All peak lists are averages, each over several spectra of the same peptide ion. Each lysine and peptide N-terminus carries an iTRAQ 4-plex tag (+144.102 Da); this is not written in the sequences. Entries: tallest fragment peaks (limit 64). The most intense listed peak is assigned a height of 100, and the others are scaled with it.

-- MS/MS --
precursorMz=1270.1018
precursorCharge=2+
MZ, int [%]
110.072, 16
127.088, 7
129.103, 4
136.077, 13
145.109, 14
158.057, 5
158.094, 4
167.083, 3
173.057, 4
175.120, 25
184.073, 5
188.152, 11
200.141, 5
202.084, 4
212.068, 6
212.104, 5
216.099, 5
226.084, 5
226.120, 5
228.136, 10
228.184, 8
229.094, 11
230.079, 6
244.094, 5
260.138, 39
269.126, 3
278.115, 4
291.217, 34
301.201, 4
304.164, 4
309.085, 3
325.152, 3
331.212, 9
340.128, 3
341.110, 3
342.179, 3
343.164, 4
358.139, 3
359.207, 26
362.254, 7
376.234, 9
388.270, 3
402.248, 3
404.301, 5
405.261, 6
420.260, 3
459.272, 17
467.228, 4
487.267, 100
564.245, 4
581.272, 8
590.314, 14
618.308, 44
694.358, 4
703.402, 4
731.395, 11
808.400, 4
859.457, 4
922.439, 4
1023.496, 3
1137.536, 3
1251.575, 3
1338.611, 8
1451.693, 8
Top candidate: DVQMIQNDISNNTNNLNYER - high
Modifications: only the fixed ones | Formula: C101[13C]3H167N32[15N]O39S | Theoretical neutral mass: 2538.1891 Da | Intensity explained: 72% | Residues whose order the peaks leave open: N7-D8
What each peak is: Imm-Y = 136.077; whole tag = 145.109; y1-NH3 = 158.094; y1 = 175.120; internal SN-H2O = 184.073; internal VQ-CO = 200.141; internal SN = 202.084; internal NT = 216.099; internal VQ = 228.136; internal NN = 229.094; internal ND = 230.079; b1 = 260.138; internal NY = 278.115; y2 = 304.164; a2 = 331.212; internal NNL = 342.179; internal NDI = 343.164; internal QND = 358.139; b2 = 359.207; a3 = 459.272; y3 = 467.228; b3 = 487.267; y4-NH3 = 564.245; y4 = 581.272; a4 = 590.314; b4 = 618.308; y5 = 694.358; a5 = 703.402; b5 = 731.395; y6 = 808.400; b6 = 859.457; y7 = 922.439; y8 = 1023.496; y9 = 1137.536; y10 = 1251.575; y11 = 1338.611; y12 = 1451.693

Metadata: Derived from Plasmodium falciparum. Fragmentation method: HCD.